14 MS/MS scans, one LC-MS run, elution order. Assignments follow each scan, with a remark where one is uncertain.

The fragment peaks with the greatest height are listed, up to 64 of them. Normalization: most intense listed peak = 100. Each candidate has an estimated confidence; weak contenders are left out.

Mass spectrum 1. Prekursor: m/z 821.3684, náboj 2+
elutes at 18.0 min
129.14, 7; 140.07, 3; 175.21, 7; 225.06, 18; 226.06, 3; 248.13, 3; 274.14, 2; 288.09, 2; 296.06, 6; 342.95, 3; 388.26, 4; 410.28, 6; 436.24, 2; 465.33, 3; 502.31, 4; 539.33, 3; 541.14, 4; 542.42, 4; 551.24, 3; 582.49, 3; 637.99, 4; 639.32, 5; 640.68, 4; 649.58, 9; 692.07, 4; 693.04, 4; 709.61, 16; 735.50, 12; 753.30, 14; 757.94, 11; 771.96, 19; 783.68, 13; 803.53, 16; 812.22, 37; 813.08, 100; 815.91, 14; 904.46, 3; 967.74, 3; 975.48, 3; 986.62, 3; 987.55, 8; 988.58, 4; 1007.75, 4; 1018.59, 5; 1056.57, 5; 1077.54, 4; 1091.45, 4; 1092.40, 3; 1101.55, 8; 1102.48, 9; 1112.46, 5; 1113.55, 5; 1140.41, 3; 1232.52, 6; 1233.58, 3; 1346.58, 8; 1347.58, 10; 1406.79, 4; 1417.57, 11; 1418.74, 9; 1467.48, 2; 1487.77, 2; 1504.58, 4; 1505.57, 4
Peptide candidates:
  HSANMNFSNHNNVR, probability 99%
PTMs: none
Elemental formula: C66H100N26O22S
Precursor error: -0.2 ppm
Protein: Erbin (Erbin, Q80TH2)
Position in protein: 1022-1035
Ions assigned:
mz,ion
175.21,y1
225.06,b2
274.14,y2
296.06,b3
388.26,y3
410.28,b4
502.31,y4
541.14,b5
551.24,y9(2+)
639.32,y5
709.61,y12(2+)
753.30,y6
812.22,prec-H2O(2+)
975.48,a9
987.55,y8
988.58,y8 iso1
1101.55,y9
1112.46,a10
1140.41,b10
1232.52,y10
1233.58,y10 iso1
1346.58,y11
1417.57,y12
1418.74,y12 iso1
1467.48,b13
1504.58,y13
1505.57,y13 iso1

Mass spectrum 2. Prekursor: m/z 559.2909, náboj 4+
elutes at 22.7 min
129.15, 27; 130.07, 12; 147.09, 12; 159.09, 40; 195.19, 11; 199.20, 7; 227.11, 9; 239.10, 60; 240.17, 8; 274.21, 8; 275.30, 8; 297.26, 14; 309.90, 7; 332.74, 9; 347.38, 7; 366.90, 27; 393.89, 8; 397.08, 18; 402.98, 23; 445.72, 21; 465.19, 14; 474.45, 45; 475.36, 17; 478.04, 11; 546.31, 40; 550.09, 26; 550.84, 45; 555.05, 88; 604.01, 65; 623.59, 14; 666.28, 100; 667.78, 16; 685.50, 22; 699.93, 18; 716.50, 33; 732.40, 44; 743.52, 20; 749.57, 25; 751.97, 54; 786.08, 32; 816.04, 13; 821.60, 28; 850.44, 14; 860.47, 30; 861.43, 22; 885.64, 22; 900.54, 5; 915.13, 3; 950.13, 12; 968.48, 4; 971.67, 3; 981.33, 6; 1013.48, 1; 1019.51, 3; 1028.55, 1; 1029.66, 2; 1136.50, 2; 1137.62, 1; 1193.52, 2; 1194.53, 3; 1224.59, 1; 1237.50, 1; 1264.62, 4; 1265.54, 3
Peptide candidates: unassigned

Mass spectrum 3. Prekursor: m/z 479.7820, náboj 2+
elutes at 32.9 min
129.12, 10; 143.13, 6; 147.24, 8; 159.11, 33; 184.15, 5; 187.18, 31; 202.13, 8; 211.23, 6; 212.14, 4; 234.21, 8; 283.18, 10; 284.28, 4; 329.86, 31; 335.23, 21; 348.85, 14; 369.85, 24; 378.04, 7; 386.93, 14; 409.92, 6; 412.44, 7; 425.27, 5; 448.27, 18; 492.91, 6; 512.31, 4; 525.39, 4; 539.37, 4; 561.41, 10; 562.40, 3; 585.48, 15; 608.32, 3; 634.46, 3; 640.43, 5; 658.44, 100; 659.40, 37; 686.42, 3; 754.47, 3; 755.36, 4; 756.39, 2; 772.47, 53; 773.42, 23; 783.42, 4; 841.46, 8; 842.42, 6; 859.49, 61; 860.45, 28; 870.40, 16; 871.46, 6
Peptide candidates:
  VSNPLLTSK, probability 99%
PTMs: none
Elemental formula: C42H75N11O14
Precursor error: -0.1 ppm
Protein: Cadherin-12 (Cdh12, Q5RJH3)
Position in protein: 464-472
Ions assigned:
mz,ion
129.12,y1-H2O
147.24,y1
159.11,a2
187.18,b2
234.21,y2
283.18,b3-H2O
329.86,y6(2+)
335.23,y3
386.93,y7(2+)
448.27,y4
561.41,y5
562.40,y5 iso1
640.43,y6-H2O
658.44,y6
659.40,y6 iso1
754.47,y7-H2O
755.36,y7-NH3
756.39,y7-NH3 iso1
772.47,y7
773.42,y7 iso1
841.46,y8-H2O
859.49,y8
860.45,y8 iso1

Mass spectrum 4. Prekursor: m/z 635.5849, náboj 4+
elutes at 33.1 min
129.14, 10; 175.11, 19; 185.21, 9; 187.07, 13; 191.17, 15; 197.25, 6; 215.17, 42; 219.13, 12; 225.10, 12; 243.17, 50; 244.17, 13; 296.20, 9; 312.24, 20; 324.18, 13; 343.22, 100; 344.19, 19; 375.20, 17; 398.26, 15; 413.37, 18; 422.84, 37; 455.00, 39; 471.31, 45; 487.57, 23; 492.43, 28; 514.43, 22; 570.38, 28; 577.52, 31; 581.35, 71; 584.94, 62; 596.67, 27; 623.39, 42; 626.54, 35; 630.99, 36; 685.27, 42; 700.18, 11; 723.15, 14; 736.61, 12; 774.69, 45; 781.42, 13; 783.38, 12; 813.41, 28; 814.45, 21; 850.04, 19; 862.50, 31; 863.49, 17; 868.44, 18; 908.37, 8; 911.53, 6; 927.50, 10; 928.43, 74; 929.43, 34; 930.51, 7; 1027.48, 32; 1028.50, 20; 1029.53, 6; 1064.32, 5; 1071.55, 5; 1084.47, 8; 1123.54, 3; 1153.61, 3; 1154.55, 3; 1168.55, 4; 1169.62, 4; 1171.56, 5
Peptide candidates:
  FAPPAESGSPSKETPPPPAAPPKPGK, probability 90%
PTMs: none
Elemental formula: C116H179N29O35
Precursor error: -0.5 ppm
Protein: Ras association (RalGDS/AF-6) and pleckstrin homology domains 1 (Raph1, F2Z3U3)
Position in protein: 1019-1044
Ions assigned:
mz,ion
129.14,y1-H2O
187.07,y2-NH3
191.17,a2
215.17,y4(2+)
219.13,b2
312.24,y6(2+)
577.52,y12(2+)
623.39,y6
630.99,prec-H2O(4+)
700.18,b7
774.69,y24(3+)
862.50,y9
863.49,y9 iso1
911.53,y19-H2O(2+)
1064.32,y22(2+)
1153.61,y12
1154.55,y12 iso1
1168.55,b24(2+)

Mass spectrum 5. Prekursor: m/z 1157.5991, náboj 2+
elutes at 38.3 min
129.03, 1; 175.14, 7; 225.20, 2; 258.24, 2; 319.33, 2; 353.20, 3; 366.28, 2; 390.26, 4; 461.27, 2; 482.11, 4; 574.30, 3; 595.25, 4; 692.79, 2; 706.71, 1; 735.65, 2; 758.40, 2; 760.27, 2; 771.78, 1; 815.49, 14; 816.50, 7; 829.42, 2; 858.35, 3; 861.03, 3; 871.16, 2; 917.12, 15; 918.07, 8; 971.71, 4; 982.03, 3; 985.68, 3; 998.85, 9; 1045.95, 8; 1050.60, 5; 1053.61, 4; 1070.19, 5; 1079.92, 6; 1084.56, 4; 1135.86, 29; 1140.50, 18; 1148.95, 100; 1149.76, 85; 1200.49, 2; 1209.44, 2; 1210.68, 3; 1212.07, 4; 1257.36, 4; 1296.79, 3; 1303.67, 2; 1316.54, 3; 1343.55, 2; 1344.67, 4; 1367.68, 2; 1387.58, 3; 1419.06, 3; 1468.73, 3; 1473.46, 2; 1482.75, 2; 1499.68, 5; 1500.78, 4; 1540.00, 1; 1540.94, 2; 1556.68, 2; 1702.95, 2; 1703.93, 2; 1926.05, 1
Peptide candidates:
  HSQELYATATLQRPGSLAAGSR, probability 99%
PTMs: none
Elemental formula: C98H160N32O33
Precursor error: +0.5 ppm
Protein: Catenin delta-2 (Ctnnd2, O35927)
Position in protein: 372-393
Ions assigned:
mz,ion
175.14,y1
225.20,b2
319.33,y3
353.20,b3
390.26,y4
461.27,y5
482.11,b4
574.30,y6
595.25,b5
758.40,b6
815.49,y9
816.50,y9 iso1
829.42,b7
917.12,y18(2+)
971.71,y10
998.85,b19(2+)
1084.56,b10-H2O
1148.95,prec-H2O(2+)
1296.79,y13-NH3
1343.55,b12
1367.68,y14-NH3
1468.73,y15-NH3
1482.75,b13-NH3
1499.68,b13
1500.78,b13 iso1
1702.95,y17-NH3
1703.93,y17-NH3 iso1

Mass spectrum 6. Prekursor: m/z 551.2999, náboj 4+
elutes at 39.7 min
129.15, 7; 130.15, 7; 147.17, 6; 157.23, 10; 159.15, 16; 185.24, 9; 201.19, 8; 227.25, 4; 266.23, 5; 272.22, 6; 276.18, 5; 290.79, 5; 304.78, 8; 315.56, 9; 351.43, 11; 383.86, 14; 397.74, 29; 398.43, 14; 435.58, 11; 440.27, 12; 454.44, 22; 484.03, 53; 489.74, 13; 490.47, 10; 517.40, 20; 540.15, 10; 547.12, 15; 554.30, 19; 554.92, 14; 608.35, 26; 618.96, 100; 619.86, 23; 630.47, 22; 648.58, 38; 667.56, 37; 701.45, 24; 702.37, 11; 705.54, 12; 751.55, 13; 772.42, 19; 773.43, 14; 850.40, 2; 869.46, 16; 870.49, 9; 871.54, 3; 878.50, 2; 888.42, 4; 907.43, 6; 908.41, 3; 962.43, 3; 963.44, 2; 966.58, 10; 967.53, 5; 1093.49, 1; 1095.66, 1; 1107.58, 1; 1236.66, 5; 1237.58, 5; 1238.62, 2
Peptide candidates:
  TNRVHWIAEEPPAALVRDK, probability 99%
PTMs: none
Elemental formula: C98H156N30O28
Precursor error: -0.0 ppm
Protein: Mitochondrial tRNA-specific 2-thiouridylase 1 (Trmu, Q9DAT5)
Position in protein: 307-325
Ions assigned:
mz,ion
129.15,y1-H2O
130.15,y1-NH3
147.17,y1
159.15,W immonium
304.78,b5(2+)
351.43,y6(2+)
397.74,b6(2+)
435.58,y8(2+)
454.44,b7(2+)
484.03,y9(2+)
489.74,b8(2+)
517.40,y4
547.12,prec-H2O(4+)
554.30,b9(2+)
608.35,b5
618.96,b10(2+)
630.47,y5
648.58,y12(2+)
667.56,b11(2+)
701.45,y6
702.37,y6 iso1
751.55,b13(2+)
772.42,y7
869.46,y8
870.49,y8 iso1
907.43,b7
908.41,b7 iso1
966.58,y9
967.53,y9 iso1
1095.66,y10
1107.58,b9
1236.66,b10
1237.58,b10 iso1

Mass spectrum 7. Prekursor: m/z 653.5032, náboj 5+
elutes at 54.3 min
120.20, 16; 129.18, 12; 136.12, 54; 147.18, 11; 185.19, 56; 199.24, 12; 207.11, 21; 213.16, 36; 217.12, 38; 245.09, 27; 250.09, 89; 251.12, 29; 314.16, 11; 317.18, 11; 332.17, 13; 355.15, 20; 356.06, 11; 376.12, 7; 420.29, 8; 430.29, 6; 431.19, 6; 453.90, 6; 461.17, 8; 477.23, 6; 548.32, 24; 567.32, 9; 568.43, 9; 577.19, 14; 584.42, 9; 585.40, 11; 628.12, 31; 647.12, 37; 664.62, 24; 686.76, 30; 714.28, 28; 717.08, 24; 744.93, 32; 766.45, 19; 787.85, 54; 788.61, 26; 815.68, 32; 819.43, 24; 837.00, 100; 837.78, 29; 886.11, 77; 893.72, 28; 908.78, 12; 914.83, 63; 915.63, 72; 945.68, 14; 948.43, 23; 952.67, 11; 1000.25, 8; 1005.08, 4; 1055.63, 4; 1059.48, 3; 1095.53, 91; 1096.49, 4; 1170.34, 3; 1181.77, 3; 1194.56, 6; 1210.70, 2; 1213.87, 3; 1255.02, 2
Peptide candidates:
  NYDESFFEDQVHHRPPASEYTM(+15.99)HLGLK, probability 99%
PTMs: oxidation on M22
Elemental formula: C145H207N39O46S
Precursor error: +0.6 ppm
Protein: Catenin delta-2 (Ctnnd2, O35927)
Position in protein: 1188-1214
Ions assigned:
mz,ion
120.20,F immonium
129.18,y1-H2O
136.12,Y immonium
147.18,y1
250.09,a2
317.18,y3
376.12,b3-NH3
430.29,y4
567.32,y5
714.28,y6
744.93,y19(3+)
787.85,y20(3+)
815.68,y7
837.00,y21(3+)
886.11,y22(3+)
914.83,y23(3+)
945.68,y16(2+) or b23(3+)
1000.25,b16(2+)
1059.48,y18(2+)
1194.56,y10
1255.02,y21(2+)

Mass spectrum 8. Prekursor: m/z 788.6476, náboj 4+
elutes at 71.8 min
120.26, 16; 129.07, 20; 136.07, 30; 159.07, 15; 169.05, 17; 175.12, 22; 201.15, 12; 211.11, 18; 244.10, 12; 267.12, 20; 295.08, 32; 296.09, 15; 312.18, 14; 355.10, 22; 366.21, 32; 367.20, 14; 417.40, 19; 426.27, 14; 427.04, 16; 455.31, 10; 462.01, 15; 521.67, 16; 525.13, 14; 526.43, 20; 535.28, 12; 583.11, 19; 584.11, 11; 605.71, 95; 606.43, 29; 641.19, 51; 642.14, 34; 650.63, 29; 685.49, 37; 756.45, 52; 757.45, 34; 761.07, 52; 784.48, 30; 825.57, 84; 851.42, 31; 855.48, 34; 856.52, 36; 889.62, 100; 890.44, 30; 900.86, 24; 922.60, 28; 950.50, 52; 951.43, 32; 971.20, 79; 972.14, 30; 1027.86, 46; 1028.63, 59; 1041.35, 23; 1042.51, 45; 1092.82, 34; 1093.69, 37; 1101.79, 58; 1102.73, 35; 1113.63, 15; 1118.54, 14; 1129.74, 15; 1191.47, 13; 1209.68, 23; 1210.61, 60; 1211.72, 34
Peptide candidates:
  VQHDLNSGVFNYQENEIIQQIVRHDR, probability 90%
PTMs: none
Elemental formula: C136H211N43O44
Precursor error: +0.6 ppm
Protein: Potassium/sodium hyperpolarization-activated cyclic nucleotide-gated channel 4 (Hcn4, O70507)
Position in protein: 725-750
Ions assigned:
mz,ion
120.26,F immonium
136.07,Y immonium
175.12,y1
211.11,b2-NH3
426.27,b8(2+)
427.04,y3
526.43,y8(2+)
583.11,y4 or y9(2+)
606.43,b11(2+)
761.07,y12(2+)
784.48,prec-H2O(4+)
825.57,y13(2+)
851.42,b8
889.62,y14(2+)
950.50,b9
951.43,b9 iso1
971.20,y15(2+)
1027.86,y16(2+)
1101.79,y17(2+)

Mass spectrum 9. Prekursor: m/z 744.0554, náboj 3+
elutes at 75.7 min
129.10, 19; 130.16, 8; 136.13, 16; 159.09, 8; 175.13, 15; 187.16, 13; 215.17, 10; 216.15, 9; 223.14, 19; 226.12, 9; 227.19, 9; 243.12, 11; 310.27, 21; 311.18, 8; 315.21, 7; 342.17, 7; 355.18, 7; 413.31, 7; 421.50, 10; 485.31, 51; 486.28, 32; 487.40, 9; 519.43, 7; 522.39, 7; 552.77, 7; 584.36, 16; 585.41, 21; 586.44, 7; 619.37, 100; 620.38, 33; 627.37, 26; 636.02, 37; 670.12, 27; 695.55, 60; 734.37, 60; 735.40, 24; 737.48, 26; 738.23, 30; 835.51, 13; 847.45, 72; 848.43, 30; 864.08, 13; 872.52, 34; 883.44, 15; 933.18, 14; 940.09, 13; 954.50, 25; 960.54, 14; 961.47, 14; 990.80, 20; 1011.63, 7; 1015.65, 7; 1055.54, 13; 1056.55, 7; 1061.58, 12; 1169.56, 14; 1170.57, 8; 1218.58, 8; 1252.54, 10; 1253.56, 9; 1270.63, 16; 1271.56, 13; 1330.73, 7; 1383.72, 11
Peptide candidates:
  SYTFRVEATNTLIDPAYLR, probability 99%
PTMs: none
Elemental formula: C101H156N26O31
Precursor error: +0.6 ppm
Protein: Cadherin-24 (Cdh24, Q6PFX6)
Position in protein: 333-351
Ions assigned:
mz,ion
136.13,Y immonium
175.13,y1
223.14,a2
226.12,y3(2+)
310.27,y5(2+)
519.43,b9-H2O(2+)
585.41,b10(2+)
619.37,y5
620.38,y5 iso1
636.02,b11(2+)
734.37,y6
735.40,y6 iso1
738.23,prec-H2O(3+)
847.45,y7
848.43,y7 iso1
883.44,b7
940.09,y16(2+)
954.50,b8
960.54,y8
990.80,y17(2+)
1055.54,b9
1056.55,b9 iso1
1061.58,y9
1169.56,b10
1170.57,b10 iso1
1270.63,b11
1271.56,b11 iso1
1330.73,y12-NH3
1383.72,b12

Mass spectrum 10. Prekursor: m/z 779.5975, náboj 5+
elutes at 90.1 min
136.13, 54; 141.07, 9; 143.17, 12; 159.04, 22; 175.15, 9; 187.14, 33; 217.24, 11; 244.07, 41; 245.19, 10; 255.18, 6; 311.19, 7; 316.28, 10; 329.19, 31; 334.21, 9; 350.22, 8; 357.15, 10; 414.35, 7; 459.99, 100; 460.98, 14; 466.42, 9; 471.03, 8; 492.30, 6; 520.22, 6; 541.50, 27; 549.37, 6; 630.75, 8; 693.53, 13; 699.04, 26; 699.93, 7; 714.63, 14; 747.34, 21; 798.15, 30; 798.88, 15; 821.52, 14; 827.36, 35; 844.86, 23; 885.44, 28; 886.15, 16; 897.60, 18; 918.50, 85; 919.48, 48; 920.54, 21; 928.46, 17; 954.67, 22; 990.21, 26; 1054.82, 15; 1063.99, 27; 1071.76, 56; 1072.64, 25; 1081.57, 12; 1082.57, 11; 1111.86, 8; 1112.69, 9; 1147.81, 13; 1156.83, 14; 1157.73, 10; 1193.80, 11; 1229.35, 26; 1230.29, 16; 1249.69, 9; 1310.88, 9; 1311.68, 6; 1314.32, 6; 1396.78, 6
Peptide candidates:
  GEGLYADPYGLLHEGRLSLAAAAGDPFAYPGAGGLYKR, probability 90%
PTMs: none
Elemental formula: C178H265N47O52
Precursor error: -0.7 ppm
Protein: SRC kinase signaling inhibitor 1 (Srcin1, A0A571BG39)
Position in protein: 393-430
Ions assigned:
mz,ion
136.13,Y immonium
159.04,a2
175.15,y1
187.14,b2
244.07,b3
329.19,a4
357.15,b4
459.99,y9(2+)
466.42,y3
492.30,a5
520.22,b5
541.50,y10(2+)
693.53,y6
821.52,y8
918.50,y9
919.48,y9 iso1
1081.57,y10
1249.69,b12 or b25(2+)
1314.32,y26-H2O(2+)
1396.78,y13

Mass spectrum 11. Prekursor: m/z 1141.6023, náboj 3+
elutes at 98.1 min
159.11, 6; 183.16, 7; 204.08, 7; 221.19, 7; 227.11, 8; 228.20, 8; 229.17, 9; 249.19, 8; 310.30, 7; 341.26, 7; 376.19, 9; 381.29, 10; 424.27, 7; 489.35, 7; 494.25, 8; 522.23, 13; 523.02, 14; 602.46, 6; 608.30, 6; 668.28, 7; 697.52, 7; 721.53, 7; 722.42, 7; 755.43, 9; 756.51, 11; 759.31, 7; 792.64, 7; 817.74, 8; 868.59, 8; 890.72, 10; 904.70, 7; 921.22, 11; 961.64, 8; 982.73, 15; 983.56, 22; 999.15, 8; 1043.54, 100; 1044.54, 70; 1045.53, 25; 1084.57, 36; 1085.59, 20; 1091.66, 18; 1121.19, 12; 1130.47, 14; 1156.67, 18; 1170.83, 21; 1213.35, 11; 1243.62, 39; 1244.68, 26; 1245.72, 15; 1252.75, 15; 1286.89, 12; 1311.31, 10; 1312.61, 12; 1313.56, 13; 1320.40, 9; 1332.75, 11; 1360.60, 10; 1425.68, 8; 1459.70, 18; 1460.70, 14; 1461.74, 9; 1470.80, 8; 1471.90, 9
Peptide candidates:
  IIVKDTNDNAPMFPSPVINISIPENTLINSR, probability 99%
PTMs: none
Elemental formula: C151H248N40O48S
Precursor error: -1.9 ppm
Protein: Protocadherin 9 (Pcdh9, F8VPK8)
Position in protein: 130-160
Ions assigned:
mz,ion
227.11,b2
376.19,y3
489.35,y4
522.23,y9(2+)
602.46,y5
792.64,y14(2+)
890.72,y16(2+)
982.73,y18(2+)
1043.54,y9
1044.54,y9 iso1
1084.57,b10
1085.59,b10 iso1
1156.67,y10
1243.62,y11
1244.68,y11 iso1
1311.31,y24-H2O(2+)
1312.61,b12
1320.40,y24(2+)
1360.60,b25(2+)
1459.70,b13
1460.70,b13 iso1
1470.80,y13
1471.90,y13 iso1

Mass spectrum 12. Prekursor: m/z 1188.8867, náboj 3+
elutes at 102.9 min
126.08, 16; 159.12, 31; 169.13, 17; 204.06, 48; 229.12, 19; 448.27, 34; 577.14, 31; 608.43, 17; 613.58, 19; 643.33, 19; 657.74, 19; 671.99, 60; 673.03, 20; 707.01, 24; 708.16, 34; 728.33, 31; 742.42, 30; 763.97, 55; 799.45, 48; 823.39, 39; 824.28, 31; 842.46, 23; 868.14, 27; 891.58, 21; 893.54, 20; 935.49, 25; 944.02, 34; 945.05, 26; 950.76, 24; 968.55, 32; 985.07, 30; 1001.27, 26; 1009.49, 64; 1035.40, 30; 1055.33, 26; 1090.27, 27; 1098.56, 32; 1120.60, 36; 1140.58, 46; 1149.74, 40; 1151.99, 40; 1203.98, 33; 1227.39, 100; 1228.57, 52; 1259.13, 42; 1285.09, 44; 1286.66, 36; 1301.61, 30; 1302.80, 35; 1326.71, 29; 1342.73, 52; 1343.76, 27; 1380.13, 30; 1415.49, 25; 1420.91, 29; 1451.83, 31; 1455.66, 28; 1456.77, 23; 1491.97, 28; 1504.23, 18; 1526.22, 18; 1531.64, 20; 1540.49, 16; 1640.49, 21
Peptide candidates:
  LSMHPLYQSWVIAAVQGNNEVSMWDMETGDR, probability 90%
PTMs: none
Elemental formula: C155H234N42O49S3
Precursor error: +3.1 ppm
Protein: Phosphoinositide 3-kinase regulatory subunit 4 (Pik3r4, Q8VD65)
Position in protein: 1190-1220
Ions assigned:
mz,ion
159.12,W immonium
448.27,y4
577.14,y5
671.99,b11(2+)
708.16,y6
728.33,y12(2+) or b12(2+)
763.97,b13(2+)
799.45,b14(2+)
823.39,y7
842.46,b7
1009.49,y8
1055.33,y19(2+) or b19(2+)
1140.58,y9
1227.39,y10
1228.57,y10 iso1
1326.71,y11
1342.73,b11
1343.76,b11 iso1
1455.66,y12
1456.77,y12 iso1

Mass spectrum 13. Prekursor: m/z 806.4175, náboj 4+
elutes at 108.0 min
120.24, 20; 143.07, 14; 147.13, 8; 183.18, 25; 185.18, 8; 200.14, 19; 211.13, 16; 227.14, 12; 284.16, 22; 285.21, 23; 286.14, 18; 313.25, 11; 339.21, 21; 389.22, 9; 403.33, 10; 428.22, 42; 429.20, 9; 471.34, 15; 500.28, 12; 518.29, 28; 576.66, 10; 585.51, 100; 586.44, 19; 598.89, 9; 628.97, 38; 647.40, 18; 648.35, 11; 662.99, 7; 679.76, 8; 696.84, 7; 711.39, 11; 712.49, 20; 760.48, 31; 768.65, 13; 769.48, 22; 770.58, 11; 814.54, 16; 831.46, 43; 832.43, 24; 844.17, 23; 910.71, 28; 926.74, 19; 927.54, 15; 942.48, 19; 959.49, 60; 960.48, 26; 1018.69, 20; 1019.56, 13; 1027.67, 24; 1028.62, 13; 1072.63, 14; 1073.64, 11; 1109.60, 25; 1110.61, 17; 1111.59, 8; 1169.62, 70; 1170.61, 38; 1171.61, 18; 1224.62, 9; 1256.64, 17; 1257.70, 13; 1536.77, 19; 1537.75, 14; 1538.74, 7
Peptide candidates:
  AAGLDPGEGEEGKIVLPEGFSPIQALEELEK, probability 99%
PTMs: none
Elemental formula: C143H228N34O50
Precursor error: +2.0 ppm
Protein: WD repeat-containing protein 81 (Wdr81, Q5ND34)
Position in protein: 702-732
Ions assigned:
mz,ion
120.24,F immonium
143.07,b2
147.13,y1
200.14,b3
285.21,a4
313.25,b4
389.22,y3
428.22,b5
429.20,b5 iso1
500.28,y4-H2O
518.29,y4
585.51,y10(2+)
628.97,y11(2+)
647.40,y5
662.99,b14(2+)
711.39,b8
712.49,b15(2+)
760.48,y6
831.46,y7
832.43,y7 iso1
844.17,y15(2+)
910.71,b19(2+)
942.48,y8-NH3
959.49,y8
960.48,y8 iso1
1018.69,b21-H2O(2+)
1027.67,b21(2+) or y29(3+)
1072.63,y9
1073.64,y9 iso1
1169.62,y10
1170.61,y10 iso1
1256.64,y11
1257.70,y11 iso1
1536.77,b16
1537.75,b16 iso1

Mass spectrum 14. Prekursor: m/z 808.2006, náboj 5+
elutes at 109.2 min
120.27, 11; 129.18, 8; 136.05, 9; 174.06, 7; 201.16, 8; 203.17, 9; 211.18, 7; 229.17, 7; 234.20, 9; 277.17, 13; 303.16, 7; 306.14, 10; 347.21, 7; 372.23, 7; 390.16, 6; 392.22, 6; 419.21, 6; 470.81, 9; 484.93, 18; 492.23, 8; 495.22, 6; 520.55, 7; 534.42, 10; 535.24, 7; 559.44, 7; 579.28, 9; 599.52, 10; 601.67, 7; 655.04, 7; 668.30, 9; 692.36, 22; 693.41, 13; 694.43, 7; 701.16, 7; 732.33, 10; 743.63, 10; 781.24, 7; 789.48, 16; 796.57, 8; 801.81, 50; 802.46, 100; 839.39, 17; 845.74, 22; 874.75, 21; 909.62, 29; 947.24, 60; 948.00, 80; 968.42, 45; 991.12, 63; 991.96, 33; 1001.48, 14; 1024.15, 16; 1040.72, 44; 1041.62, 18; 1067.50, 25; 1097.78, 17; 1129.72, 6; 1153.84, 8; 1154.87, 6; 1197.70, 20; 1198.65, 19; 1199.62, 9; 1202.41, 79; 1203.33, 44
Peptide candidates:
  DGKDYIFEVMDCSMPLIGEHQVEDRQLITDLVISK, probability 99%
PTMs: none
Elemental formula: C176H282N44O58S3
Precursor error: +0.9 ppm
Protein: Synapsin-2 (Syn2, Q64332)
Position in protein: 380-414
Ions assigned:
mz,ion
129.18,y1-H2O
136.05,Y immonium
174.06,y3(2+)
234.20,y2
347.21,y3
484.93,b8(2+)
534.42,b9(2+)
559.44,y5
579.28,b5
692.36,b6
693.41,b6 iso1
801.81,y21(3+)
839.39,b7
845.74,y22(3+)
874.75,y23(3+)
947.24,y25(3+)
948.00,y16(2+)
968.42,b8
991.12,y26(3+)
1001.48,y9
1024.15,y27(3+)
1040.72,y18(2+)
1067.50,b9
1129.72,y10
1202.41,y21(2+)

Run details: Sample from Mus musculus. Sample conditions: strain: Swiss; material: brain synaptic membrane fraction; time: postnatal day 15. Digestion of the proteins employed trypsin. Acquisition details: instrument Orbitrap Fusion, fragmentation HCD. The fragment scans are low resolution (about ±0.5 m/z).